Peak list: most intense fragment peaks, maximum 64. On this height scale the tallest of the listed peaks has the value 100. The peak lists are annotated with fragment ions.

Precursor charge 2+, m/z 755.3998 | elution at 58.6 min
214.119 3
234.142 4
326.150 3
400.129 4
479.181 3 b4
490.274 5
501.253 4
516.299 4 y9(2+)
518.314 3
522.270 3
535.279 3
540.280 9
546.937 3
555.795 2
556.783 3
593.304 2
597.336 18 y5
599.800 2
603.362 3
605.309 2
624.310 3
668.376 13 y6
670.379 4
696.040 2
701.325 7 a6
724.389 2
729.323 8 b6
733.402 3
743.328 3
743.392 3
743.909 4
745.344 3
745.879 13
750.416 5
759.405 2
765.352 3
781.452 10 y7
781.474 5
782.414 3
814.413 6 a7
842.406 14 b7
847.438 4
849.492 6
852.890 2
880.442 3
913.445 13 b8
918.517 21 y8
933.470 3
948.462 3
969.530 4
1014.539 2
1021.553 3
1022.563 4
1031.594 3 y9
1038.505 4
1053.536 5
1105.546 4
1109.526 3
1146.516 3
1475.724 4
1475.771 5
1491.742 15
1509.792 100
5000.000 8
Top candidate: FDSEIHIAPPDLR, probability 0.90
Precursor mass error: +15.0 ppm | Share of listed intensity explained: 28% | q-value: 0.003 | Measured neutral mass: 1508.785 Da

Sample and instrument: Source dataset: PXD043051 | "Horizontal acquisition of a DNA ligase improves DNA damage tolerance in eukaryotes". The biological material was derived from Adineta vaga. Sample conditions: material: whole animal soluble protein extract. Digestion: trypsin. Instrument | timsTOF Pro.